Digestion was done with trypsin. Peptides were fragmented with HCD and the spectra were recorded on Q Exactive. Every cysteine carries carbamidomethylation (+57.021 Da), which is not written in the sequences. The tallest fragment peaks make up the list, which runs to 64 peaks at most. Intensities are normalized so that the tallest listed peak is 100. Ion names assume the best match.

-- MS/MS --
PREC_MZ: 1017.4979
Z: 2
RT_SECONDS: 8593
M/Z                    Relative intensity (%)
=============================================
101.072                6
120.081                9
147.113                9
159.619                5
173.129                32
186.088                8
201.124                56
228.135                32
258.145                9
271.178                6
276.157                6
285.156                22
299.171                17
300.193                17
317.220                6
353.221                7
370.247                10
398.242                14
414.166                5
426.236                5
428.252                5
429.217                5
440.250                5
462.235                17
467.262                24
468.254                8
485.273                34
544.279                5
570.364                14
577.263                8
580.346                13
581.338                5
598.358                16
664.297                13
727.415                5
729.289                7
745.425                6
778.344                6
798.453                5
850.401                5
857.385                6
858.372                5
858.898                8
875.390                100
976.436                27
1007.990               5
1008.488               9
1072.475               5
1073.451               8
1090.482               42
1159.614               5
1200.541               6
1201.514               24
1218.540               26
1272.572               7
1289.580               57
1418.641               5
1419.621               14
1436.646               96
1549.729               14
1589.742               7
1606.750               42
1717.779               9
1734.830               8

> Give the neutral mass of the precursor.
2032.981 Da, where the mass equals 2 times (m/z − 1.00728).

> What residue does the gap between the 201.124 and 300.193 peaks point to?
A residue mass of 99.068, that of valine (V), matches the observed gap of 99.069.

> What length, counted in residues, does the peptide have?
18 residues in total.

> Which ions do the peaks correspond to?
  101.07 imm(Q)
  120.08 imm(F)
  147.11 y1+
  173.13 a2+
  186.09 internal-QG
  201.12 b2+
  228.14 internal-VQ
  258.15 y2-H2O+
  276.16 y2+
  285.16 internal-VQG
  299.17 internal-QGI
  300.19 b3+
  398.24 internal-IVQG
  414.17 internal-PNSD
  428.25 b4+
  462.24 y3+
  467.26 b5-H2O+
  485.27 b5+
  570.36 a6+
  577.26 y4+
  580.35 b6-H2O+
  598.36 b6+
  664.30 y5+
  727.42 b7-H2O+
  729.29 internal-PNSDWE
  745.43 b7+
  778.34 y6+
  798.45 b8-H2O+
  857.39 y7-H2O+
  858.37 y7-NH3+
  858.90 y15-H2O++
  875.39 y7+
  976.44 y8+
  1008.49 precursor-H2O++
  1072.48 y9-H2O+
  1073.45 y9-NH3+
  1090.48 y9+
  1159.61 b11+
  1200.54 y10-H2O+
  1201.51 y10-NH3+
  1218.54 y10+
  1289.58 y11+
  1418.64 y12-H2O+
  1419.62 y12-NH3+
  1436.65 y12+
  1549.73 y13+
  1606.75 y14+
  1717.78 y15-NH3+

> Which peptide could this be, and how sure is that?
SIVQGIFAQNTPNSDWEK
Confidence in the match: 99%
Also possible: none close

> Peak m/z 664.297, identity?
Identity of m/z 664.297: y5+ - the last 5 residues (SDWEK), charge 1+.

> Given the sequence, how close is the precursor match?
Error in ppm: -2.1 (calculated m/z 1017.5000).